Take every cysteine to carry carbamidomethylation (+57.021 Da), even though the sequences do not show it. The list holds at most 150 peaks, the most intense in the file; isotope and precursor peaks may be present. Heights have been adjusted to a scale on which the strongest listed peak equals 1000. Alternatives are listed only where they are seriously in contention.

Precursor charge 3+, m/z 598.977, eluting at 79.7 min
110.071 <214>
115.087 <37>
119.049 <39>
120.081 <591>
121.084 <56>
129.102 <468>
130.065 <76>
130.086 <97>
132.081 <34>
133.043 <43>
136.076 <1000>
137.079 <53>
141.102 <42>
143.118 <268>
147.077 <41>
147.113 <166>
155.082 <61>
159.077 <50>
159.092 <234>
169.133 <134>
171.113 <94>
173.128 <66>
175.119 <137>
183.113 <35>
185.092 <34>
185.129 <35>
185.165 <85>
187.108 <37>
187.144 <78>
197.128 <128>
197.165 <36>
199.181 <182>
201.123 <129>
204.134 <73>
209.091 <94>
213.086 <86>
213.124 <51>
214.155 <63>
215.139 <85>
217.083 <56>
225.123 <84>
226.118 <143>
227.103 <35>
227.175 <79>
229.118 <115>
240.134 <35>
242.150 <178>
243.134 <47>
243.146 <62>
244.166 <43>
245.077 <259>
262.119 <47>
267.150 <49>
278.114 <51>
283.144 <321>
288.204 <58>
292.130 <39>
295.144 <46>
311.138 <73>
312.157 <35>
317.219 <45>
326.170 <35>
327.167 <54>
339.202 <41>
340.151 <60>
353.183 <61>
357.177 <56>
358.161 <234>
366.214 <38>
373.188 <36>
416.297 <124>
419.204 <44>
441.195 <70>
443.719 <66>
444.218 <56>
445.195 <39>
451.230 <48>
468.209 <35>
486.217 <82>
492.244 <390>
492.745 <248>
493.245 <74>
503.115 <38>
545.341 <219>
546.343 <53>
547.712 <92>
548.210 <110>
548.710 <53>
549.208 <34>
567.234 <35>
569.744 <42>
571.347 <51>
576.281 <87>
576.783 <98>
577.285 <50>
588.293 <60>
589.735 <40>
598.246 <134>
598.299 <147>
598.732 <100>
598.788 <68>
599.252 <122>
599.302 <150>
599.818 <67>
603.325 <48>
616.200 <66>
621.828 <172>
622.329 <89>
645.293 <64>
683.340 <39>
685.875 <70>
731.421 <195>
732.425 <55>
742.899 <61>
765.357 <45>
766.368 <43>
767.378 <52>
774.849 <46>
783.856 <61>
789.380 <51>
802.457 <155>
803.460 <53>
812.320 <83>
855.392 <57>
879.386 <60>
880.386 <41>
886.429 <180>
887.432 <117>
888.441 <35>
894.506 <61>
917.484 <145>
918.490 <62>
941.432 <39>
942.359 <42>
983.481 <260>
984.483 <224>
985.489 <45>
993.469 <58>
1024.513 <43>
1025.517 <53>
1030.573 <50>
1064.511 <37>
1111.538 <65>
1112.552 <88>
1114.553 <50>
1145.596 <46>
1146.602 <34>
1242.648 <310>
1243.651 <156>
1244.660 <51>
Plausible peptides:
- YFNKPDIDAWELRK (confidence 99%)
Modified residues: none
Formula: C84H123N21O23
Theoretical neutral mass: 1793.9101 Da
Share of listed intensity explained: 37%
Bonds covered: 11 of 13
Protein match: Cytochrome c oxidase subunit 5A, mitochondrial (COX5A, P00426)
Species: Bos taurus
Cleavage: one end was not made by the enzyme
Fragment matches: y1+ (147.113) | y3+ (416.297) | y4+ (545.341) | y5+ (731.421) | y5++ (366.214) | y6+ (802.457) | y7+ (917.484) | y8+ (1030.573) | y9+ (1145.596) | y10+ (1242.648) | y10++ (621.828) | y11++ (685.875) | y12++ (742.899) | b2+ (311.138) | b6+ (765.357) | b8+ (993.469) | b9+ (1064.511) | y1-H2O+ (129.102) | y1-NH3+ (130.086) | a2+ (283.144) | internal PDI (326.170) | internal PDID (441.195) | immonium F (120.081) | immonium Y (136.076) | immonium W (159.092) | immonium F iso1 (121.084) | immonium Y iso1 (137.079) | y4+ iso1 (546.343) | y10++ iso1 (622.329) | y5+ iso1 (732.425) | y6+ iso1 (803.460) | y7+ iso1 (918.490) | y9+ iso1 (1146.602) | y10+ iso1 (1243.651) | y10+ iso2 (1244.660)

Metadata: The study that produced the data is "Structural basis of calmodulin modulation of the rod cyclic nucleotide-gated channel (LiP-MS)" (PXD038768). This one is from Bos taurus. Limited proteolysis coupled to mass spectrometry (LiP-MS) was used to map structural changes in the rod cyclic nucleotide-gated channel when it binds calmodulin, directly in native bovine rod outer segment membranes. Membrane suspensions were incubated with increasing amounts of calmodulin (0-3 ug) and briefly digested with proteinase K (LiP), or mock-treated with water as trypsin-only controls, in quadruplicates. Recorded for this sample: material: rod outer segment membranes. Protease for the digest: trypsin. Fragmentation by HCD; spectra measured on Orbitrap Exploris 480.